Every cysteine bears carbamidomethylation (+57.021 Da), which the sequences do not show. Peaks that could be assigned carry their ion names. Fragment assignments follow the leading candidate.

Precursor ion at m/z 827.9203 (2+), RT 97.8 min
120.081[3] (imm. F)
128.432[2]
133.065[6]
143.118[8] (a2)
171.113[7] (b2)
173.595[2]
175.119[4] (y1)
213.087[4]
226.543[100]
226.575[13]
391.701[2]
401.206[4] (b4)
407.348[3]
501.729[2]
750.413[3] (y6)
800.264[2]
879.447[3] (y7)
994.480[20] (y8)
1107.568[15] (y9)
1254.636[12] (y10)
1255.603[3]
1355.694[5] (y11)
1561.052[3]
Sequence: GLETFIDESEFVLR - 0.99
Formula: C75H115N17O25
Theoretical neutral mass: 1653.8250 Da
Intensity explained: 37%
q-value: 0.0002
Measured neutral mass: 1653.826 Da
Stretches of unproven order: G1-L2, S9-L13

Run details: The specimen is from Fomitopsis pinicola. Digestion enzyme: trypsin. The mass spectrometer was Orbitrap Exploris 480.